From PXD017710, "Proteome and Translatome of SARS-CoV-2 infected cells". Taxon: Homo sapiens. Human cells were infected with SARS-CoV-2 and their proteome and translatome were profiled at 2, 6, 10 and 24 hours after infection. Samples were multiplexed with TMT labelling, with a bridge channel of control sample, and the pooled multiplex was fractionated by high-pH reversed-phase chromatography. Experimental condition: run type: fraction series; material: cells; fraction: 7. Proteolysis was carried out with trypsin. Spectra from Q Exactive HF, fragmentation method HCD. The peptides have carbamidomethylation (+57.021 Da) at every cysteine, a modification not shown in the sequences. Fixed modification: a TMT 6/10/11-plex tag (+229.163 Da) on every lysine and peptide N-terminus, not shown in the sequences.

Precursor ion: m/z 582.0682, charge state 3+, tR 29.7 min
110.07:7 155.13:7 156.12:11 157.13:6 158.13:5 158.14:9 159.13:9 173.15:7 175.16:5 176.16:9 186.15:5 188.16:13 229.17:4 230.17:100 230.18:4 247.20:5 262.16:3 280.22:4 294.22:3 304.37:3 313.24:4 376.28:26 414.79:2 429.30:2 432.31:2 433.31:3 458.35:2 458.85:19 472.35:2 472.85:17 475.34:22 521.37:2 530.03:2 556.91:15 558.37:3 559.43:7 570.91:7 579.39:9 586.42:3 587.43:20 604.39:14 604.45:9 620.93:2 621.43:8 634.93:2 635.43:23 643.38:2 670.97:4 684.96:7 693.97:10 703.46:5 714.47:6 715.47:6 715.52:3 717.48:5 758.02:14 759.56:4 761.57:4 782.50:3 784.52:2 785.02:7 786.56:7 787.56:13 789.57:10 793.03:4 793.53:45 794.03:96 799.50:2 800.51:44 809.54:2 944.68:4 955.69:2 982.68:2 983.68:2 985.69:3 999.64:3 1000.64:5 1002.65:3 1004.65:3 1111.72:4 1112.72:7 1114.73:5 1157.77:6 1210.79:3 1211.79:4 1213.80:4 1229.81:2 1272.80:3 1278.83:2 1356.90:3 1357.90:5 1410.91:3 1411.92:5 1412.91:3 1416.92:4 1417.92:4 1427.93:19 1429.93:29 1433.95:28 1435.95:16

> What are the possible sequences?
KKPVEVK
Certainty: 99%
Alternative assignments: none in contention

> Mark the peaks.
y1 376.28
y2 475.34
y3 604.39
y4 703.46
y5 800.51
y6 1157.77
y6++ 579.39
b1 587.43
b1++ 294.22
b2 944.68
b2++ 472.85
b3++ 521.37
b4++ 570.91
b5++ 635.43
b6++ 684.96
y5-H2O 782.50
a1 559.43
whole tag 230.17

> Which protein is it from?
FACT complex subunit SSRP1 (SSRP1, Q08945), residues 533 to 539.

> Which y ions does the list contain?
y1, y2, y3, y4, y5 and y6.